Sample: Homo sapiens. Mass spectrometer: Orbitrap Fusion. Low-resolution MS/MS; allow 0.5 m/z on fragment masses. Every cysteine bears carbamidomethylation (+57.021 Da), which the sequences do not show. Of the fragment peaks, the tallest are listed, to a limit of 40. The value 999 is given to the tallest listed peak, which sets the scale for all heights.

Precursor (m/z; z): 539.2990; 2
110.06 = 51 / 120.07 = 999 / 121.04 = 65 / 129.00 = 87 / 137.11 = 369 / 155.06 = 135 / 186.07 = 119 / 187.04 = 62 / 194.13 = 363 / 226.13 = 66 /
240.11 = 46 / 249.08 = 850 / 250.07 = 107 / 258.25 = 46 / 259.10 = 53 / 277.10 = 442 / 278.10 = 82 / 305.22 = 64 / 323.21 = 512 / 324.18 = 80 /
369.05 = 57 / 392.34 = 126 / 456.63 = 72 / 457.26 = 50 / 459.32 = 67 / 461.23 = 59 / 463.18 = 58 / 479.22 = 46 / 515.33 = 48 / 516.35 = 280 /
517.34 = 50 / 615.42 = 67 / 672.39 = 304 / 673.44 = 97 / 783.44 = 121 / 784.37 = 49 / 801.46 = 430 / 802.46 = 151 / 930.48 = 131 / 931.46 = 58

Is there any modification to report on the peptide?
Yes, it has a heavy SILAC label on K7 and a heavy SILAC label on K10.

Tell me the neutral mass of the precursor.
1076.583 Da, which is the difference m/z − 1.00728 multiplied by 2.

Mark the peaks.
155.06 → y1
226.13 → y2
323.21 → y3
459.32 → y4
516.35 → y5
615.42 → y6
672.39 → y7
801.46 → y8
930.48 → y9
277.10 → b2
463.18 → b4
137.11 → y1-H2O
305.22 → y3-H2O
783.44 → y8-H2O
392.34 → y8-H2O^2
259.10 → b2-H2O
249.08 → a2
517.34 → y5+i
673.44 → y7+i
802.46 → y8+i
931.46 → y9+i

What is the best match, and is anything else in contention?
FEEGVGK[Label:13C(6)15N(2)]PAK[Label:13C(6)15N(2)] 0.99